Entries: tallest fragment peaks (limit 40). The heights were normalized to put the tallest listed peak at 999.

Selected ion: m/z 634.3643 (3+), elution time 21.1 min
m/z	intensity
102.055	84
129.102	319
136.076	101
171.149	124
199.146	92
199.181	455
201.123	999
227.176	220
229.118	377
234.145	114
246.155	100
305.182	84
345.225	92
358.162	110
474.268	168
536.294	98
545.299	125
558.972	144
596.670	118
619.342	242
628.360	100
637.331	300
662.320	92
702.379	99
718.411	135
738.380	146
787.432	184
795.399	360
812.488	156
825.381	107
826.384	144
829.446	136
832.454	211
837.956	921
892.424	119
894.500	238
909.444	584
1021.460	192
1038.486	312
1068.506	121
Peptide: ILTGLKADEKNVSNIASK (near certain, 99%)
Modifications: none
Chemical formula: C82H145N23O28
Calculated mass: 1900.0629 Da
From protein: Processing peptidase (Celly_1022, F0RE89)
Position in protein: 156-173
Organism: Cellulophaga lytica
Peak assignments:
102.055	imm. E
129.102	y1-H2O
199.181	a2
201.123	y4-NH3++
227.176	b2
234.145	y2
305.182	y3
536.294	y10-H2O++
545.299	y10++
558.972	y16+++
596.670	y17+++
619.342	y6
628.360	prec-H2O+++
702.379	y13++
718.411	y7
787.432	y15++
812.488	b8
829.446	y16-NH3++
832.454	y8
837.956	y16++
894.500	y17++
Likely co-fragmented peptide: DLENGTYEVAR, 2+, precursor 633.80. Ions: b2 229.118, y2 246.155, y3 345.225, b3 358.162, y4 474.268, y5 637.331, y6 738.380, y7 795.399, y8 909.444, y9 1038.486

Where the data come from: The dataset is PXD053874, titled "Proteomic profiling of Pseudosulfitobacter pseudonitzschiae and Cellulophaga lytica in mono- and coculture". Organisms in this study: Cellulophaga lytica and Pseudosulfitobacter pseudonitzschiae. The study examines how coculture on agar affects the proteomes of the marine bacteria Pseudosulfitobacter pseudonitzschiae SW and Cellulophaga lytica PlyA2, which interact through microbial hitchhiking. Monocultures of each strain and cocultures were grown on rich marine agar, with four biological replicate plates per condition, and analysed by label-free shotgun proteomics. Conditions of this sample: material: cells from agar colonies; medium: RMAR agar (1.2% agar). The enzyme used for digestion was trypsin. Instrument = Orbitrap Exploris 480; fragmentation = HCD.